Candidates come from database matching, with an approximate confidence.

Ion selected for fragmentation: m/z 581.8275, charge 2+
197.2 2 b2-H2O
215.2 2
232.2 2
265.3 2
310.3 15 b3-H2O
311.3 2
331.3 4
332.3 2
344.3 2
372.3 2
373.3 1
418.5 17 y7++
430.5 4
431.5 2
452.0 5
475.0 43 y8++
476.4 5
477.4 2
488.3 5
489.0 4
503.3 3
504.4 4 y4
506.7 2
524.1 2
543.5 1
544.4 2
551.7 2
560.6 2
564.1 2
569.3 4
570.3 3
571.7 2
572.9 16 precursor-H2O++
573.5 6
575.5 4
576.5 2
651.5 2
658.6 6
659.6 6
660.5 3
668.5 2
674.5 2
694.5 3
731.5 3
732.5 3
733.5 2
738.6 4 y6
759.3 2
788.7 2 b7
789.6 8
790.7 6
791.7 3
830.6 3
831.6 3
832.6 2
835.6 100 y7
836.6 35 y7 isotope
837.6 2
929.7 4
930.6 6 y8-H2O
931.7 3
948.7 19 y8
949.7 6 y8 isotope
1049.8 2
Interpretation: LTLPSFESLR
Match probability: 99%
PTMs: none; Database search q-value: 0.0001; Stretches of unproven order: L1-T2, S5-F6, S8-R10

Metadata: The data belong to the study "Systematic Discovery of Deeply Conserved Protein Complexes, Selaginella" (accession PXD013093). Taxon: Selaginella moellendorffii. Sample details: run type: fraction series; material: green tissue; extract: native protein extract, size exclusion chromatography; fraction: SEC fraction 26. Digestion of the proteins employed trypsin. The peptides were measured on Orbitrap Fusion Lumos. Fragments were measured at unit resolution, so match them within 0.5 m/z.